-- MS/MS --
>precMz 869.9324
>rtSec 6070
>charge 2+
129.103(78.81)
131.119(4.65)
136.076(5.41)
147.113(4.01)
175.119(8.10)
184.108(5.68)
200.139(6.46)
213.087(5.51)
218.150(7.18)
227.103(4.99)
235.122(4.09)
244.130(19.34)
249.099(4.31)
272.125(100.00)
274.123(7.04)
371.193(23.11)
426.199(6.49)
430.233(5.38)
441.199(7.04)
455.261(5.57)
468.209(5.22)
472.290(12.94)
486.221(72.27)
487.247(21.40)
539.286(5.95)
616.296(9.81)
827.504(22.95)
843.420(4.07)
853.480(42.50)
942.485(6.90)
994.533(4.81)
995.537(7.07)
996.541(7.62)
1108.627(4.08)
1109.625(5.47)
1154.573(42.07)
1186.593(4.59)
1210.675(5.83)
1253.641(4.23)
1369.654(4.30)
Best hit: [+57.0215]-VDVDVPDVNIEGPDAK (0.70) or none of these (0.30)
Precursor neutral mass: 1737.850 Da
Peak annotations:
| m/z | ion |
|---|---|
| 129.103 | a1+ |
| 147.113 | y1+ |
| 200.139 | y2-H2O+ |
| 213.087 | internal-PD |
| 218.150 | y2+ |
| 244.130 | a2+ |
| 272.125 | b2+ |
| 371.193 | b3+ |
| 426.199 | internal-PDVN |
| 430.233 | y4+ |
| 468.209 | b4-H2O+ |
| 486.221 | b4+ |
| 487.247 | y5+ |
| 539.286 | internal-PDVNI |
| 616.296 | y6+ |
| 843.420 | y8+ |
| 942.485 | y9+ |
| 1154.573 | y11+ |
| 1253.641 | y12+ |

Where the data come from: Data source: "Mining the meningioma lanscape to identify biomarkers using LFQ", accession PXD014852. The biological material was derived from Homo sapiens. Label-free global proteomics of surgically resected meningioma tissue and non-tumor controls (dura and arachnoid mater) from individual patients, analysed by WHO grade and radiological parameters to find prognostic markers. This deposit contains a single run from a meningioma tissue sample. Snap-frozen tissue washed in PBS, lysed in 8 M urea with sonication, trypsin digested, C18 cleanup; 1 µg peptides on nano-LC Q Exactive, 240 min gradient, label-free DDA. The sample: material: brain tumor tissue; clinical group: meningioma. The proteins underwent trypsin digestion. Note that the data were acquired on Q Exactive with HCD fragmentation.